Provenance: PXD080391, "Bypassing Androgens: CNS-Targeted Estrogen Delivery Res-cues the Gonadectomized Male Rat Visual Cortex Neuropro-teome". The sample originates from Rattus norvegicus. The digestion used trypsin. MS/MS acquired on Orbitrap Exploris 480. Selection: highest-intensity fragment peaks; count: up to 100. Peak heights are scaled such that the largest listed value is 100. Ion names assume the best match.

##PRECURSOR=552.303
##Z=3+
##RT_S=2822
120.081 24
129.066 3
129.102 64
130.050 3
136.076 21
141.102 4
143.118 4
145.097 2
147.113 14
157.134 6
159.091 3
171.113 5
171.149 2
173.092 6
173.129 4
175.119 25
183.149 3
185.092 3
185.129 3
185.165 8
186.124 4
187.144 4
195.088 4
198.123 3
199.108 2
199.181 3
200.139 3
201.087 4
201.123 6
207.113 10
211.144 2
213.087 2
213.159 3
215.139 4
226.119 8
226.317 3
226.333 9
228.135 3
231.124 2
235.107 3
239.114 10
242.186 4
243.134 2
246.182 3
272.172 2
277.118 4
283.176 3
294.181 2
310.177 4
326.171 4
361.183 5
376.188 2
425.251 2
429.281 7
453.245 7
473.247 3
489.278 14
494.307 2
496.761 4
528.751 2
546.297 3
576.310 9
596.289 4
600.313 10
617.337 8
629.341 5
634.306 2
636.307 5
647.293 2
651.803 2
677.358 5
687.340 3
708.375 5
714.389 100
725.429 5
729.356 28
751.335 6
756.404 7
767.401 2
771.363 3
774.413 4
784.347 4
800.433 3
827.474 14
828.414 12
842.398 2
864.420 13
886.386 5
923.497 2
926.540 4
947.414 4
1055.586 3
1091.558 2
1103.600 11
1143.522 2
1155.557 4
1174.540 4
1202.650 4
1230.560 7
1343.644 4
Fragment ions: 175.119 (y(1)); 361.183 (y(3)); 489.278 (y(4)); 617.337 (y(5)); 714.389 (y(6)); 827.474 (y(7)); 926.540 (y(8)); 1055.586 (y(9)); 1202.650 (y(10)); 239.114 (b(2)); 453.245 (b(4)); 600.313 (b(5)); 729.356 (b(6)); 923.497 (b(8)-H2O); 425.251 (a(4)); 546.297 (prec-H2O 3+); 376.188 (FEV internal); 120.081 (imm(F))
ID: HTTIFEVLPQKADR 0.99
PTMs: none
Molecular formula: C74H119N21O22
Calculated monoisotopic mass: 1653.8839 Da
Bonds covered: 10 of 13
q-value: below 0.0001